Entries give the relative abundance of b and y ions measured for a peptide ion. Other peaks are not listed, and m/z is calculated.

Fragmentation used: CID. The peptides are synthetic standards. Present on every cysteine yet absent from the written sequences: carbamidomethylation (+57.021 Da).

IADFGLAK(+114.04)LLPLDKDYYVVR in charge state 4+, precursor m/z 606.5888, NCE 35
  185.128 Th, 1 b2
  300.155 Th, 3 b3
  373.256 Th, 3 y3
  423.228 Th, 18 y10+++
  460.922 Th, 4 y11+++
  465.756 Th, 2 b8++
  471.756 Th, 2 y7++
  504.245 Th, 4 b5
  522.298 Th, 4 b9++
  529.269 Th, 2 y8++
  536.319 Th, 3 y4
  537.315 Th, 1 b14+++
  575.658 Th, 2 b15+++
  578.840 Th, 10 b10++
  579.330 Th, 14 y13+++
  585.811 Th, 3 y9++
  617.329 Th, 10 b6
  634.338 Th, 100 y10++
  640.703 Th, 2 y15+++
  659.710 Th, 6 y16+++
  684.366 Th, 1 b17+++
  688.366 Th, 6 b7
  690.880 Th, 9 y11++
  699.382 Th, 2 y5
  708.733 Th, 11 y17+++
  741.422 Th, 2 b13++
  747.422 Th, 95 y12++
  770.755 Th, 41 y19+++
  814.409 Th, 2 y6
  868.491 Th, 2 y13++
  904.009 Th, 3 y14++
  930.504 Th, 2 b8
  944.514 Th, 1 b16++
  989.062 Th, 1 y16++
  1043.588 Th, 6 b9
  1156.672 Th, 2 b10

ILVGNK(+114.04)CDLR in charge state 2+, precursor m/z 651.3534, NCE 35
  227.175 Th, 13 b2
  288.203 Th, 37 y2
  326.244 Th, 4 b3
  383.265 Th, 2 b4
  403.230 Th, 6 y3
  450.242 Th, 1 b7++
  460.224 Th, 4 y6++
  488.735 Th, 17 y7++
  497.308 Th, 2 b5
  538.269 Th, 100 y8++
  563.261 Th, 15 y4
  564.298 Th, 4 b9++
  594.811 Th, 25 y9++
  739.446 Th, 6 b6
  805.398 Th, 9 y5
  899.477 Th, 3 b7
  919.441 Th, 10 y6
  976.463 Th, 46 y7
  1014.504 Th, 26 b8
  1075.531 Th, 18 y8
  1127.588 Th, 6 b9

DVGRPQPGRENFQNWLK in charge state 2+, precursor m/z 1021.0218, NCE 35
  428.225 Th, 3 b4
  653.337 Th, 3 b6
  741.366 Th, 3 b13++
  798.387 Th, 9 b14++
  807.411 Th, 3 b8
  835.446 Th, 2 y6
  885.463 Th, 1 y14++
  891.427 Th, 5 b15++
  913.974 Th, 5 y15++
  947.969 Th, 27 b16++
  949.489 Th, 10 y7
  963.512 Th, 100 b9
  1078.532 Th, 2 y8
  1092.554 Th, 1 b10
  1388.707 Th, 2 y11
  1613.818 Th, 6 y13

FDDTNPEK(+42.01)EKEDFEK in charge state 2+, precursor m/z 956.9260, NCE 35
  378.130 Th, 6 b3
  423.224 Th, 20 y3
  479.177 Th, 4 b4
  538.251 Th, 12 y4
  547.772 Th, 3 y8++
  559.735 Th, 1 b9++
  593.220 Th, 11 b5
  612.293 Th, 1 y9++
  660.820 Th, 18 y10++
  667.293 Th, 15 y5
  690.273 Th, 2 b6
  717.841 Th, 18 y11++
  745.818 Th, 2 b12++
  768.365 Th, 68 y12++
  795.388 Th, 24 y6
  819.316 Th, 5 b7
  825.878 Th, 96 y13++
  883.873 Th, 12 b14++
  924.431 Th, 22 y7
  989.421 Th, 6 b8
  1094.536 Th, 19 y8
  1118.464 Th, 9 b9
  1223.579 Th, 6 y9
  1246.559 Th, 3 b10
  1320.632 Th, 100 y10
  1375.601 Th, 9 b11
  1434.675 Th, 7 y11
  1490.628 Th, 23 b12
  1637.697 Th, 7 b13
  1766.739 Th, 6 b14